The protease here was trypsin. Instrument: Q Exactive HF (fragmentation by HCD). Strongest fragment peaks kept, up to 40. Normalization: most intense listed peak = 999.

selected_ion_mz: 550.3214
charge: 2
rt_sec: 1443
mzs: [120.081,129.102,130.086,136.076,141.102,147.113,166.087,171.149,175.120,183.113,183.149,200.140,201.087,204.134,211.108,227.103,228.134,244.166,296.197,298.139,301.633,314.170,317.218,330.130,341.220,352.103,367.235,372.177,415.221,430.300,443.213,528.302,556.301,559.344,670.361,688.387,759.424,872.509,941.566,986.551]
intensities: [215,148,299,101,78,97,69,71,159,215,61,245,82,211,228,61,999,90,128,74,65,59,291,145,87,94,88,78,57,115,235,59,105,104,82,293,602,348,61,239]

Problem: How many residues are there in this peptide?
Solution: The peptide has 10 residues.

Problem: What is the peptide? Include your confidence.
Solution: INIAEEILGK - 99%

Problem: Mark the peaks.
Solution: b2 (228.134), y7 (759.424), y8 (872.509), y1-NH3 (130.086), y6 (688.387), y3 (317.218), a2 (200.140), y9 (986.551), internal IAEE (443.213), b2-NH3 (211.108), y2 (204.134), y1-H2O (129.102), internal AEE (330.130), y4 (430.300), y5 (559.344), y1 (147.113), b3 (341.220), internal AE (201.087), internal EEI (372.177), internal IAE (314.170)

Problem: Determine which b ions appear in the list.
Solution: b2 and b3.

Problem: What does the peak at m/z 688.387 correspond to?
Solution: The ion at m/z 688.387 is y6, corresponding to the last 6 residues (EEILGK), charge 1+.

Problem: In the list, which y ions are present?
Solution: y1, y2, y3, y4, y5, y6, y7, y8 and y9.

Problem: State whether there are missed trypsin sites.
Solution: Zero missed sites.